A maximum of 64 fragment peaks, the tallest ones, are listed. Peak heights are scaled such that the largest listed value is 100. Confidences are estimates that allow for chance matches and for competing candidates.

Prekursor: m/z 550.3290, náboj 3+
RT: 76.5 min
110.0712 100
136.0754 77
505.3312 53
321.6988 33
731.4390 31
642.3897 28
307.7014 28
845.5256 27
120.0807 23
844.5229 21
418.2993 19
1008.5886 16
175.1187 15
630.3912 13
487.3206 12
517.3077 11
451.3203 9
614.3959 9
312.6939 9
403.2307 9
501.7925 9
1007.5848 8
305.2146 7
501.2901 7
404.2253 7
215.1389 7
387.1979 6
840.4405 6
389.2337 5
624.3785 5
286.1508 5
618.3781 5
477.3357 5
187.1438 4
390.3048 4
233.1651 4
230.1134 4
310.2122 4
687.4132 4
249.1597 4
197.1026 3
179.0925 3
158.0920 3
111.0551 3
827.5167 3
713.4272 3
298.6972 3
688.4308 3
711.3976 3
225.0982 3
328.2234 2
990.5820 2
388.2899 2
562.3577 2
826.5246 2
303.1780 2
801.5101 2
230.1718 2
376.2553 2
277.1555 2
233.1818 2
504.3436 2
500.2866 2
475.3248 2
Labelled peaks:
- 175.1187: y1 +R
- 303.1780: y2 +Q
- 404.2253: y3 +T
- 517.3077: y4 +L
- 630.3912: y5 +L
- 731.4390: y6 +T
- 844.5229: y7 +L
- 1007.5848: y8 +Y
- 418.2993: b1 +(+304.21)-L
- 505.3312: b2 +S
- 642.3897: b3 +H
- 321.6988: b3++
- 403.2307: b4++ +Y
- 158.0920: y1-NH3
- 286.1508: y2-NH3
- 387.1979: y3-NH3
- 500.2866: y4-NH3
- 713.4272: y6-H2O
- 487.3206: b2-H2O
- 624.3785: b3-H2O
- 312.6939: b3-H2O++
- 501.2901: b6-H2O++
- 390.3048: a1
- 477.3357: a2
- 614.3959: a3
- 187.1438: internal-LT-CO
- 197.1026: internal-SH-CO
- 215.1389: internal-LT
- 225.0982: internal-SH
- 230.1134: internal-TQ
- 249.1597: internal-YL-CO
- 277.1555: internal-YL
- 310.2122: internal-LTL-H2O
- 328.2234: internal-LTL
- 110.0712: imm H
- 136.0754: imm Y
- 305.2146: intact tag
- 501.7925: b6-H2O++ M+1
Peptide: (+304.21)-LSHYLTLLTQR [very high, 99%]
Molecular formula: C69[13C]7H126N18[15N]2O20
Theoretical neutral mass: 1647.9633 Da
Mass error: +1.1 ppm
Explained intensity: 77%
Bonds covered: 10 of 10
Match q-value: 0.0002
Protein match: Activating signal cointegrator 1 complex subunit 3 (ASCC3, Q8N3C0)
Location: 873-883
Measured neutral mass: 1647.965 Da

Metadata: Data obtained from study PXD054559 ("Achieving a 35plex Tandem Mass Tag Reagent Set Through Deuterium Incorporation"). Sample species: Homo sapiens. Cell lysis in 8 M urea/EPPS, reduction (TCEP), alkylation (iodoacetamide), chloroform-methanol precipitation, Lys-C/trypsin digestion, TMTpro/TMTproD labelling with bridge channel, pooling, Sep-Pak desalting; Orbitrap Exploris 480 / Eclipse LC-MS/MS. Sample conditions: material: cells. The sample was digested using trypsin. These are HCD spectra.